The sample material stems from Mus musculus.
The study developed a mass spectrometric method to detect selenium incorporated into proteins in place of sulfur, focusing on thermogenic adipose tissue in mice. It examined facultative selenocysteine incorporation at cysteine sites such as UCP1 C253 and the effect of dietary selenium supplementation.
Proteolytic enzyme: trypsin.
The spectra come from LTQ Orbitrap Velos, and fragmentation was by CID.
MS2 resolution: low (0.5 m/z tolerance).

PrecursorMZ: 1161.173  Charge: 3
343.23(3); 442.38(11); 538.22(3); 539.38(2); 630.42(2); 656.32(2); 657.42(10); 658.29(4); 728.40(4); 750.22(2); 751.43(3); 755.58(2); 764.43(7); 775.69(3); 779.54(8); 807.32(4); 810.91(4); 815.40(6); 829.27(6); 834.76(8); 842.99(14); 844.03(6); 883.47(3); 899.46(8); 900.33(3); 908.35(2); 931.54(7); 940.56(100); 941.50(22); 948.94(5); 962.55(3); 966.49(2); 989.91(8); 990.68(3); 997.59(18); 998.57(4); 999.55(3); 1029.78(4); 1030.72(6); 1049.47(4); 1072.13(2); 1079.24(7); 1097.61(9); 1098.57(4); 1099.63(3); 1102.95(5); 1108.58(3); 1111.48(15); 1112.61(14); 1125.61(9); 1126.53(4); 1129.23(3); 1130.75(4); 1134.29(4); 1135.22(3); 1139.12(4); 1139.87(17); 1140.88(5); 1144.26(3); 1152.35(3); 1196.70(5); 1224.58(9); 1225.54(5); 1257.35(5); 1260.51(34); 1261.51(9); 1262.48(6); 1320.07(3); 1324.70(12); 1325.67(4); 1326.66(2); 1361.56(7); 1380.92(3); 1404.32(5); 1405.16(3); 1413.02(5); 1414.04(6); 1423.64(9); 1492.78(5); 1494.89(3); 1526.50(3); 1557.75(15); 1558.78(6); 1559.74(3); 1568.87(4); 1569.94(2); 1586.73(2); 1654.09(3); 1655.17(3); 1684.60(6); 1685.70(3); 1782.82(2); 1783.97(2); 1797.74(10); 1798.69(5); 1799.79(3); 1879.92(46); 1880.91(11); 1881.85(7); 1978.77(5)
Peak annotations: 1260.51 y11 or b20²⁺; 1111.48 b17²⁺; 842.99 b13²⁺; 1797.74 y15; 657.42 y5; 1423.64 y12; 899.46 y15²⁺; 1684.60 b13; 815.40 y7; 1257.35 b8; 1413.02 b23²⁺; 1798.69 y15+i; 1049.47 y9; 728.40 y6; 658.29 y5+i; 1685.70 b13+i; 962.55 y8; 630.42 b4; 1586.73 y13
Sequence: [+229.1629]-DGPMC[+125.0477]M[+15.9949]HDNQGGAPNYYPNSFSAPEQQR, probability 0.75; or [+229.1629]-DGPM[+15.9949]C[+125.0477]MHDNQGGAPNYYPNSFSAPEQQR, probability 0.20
Taxon: Mus musculus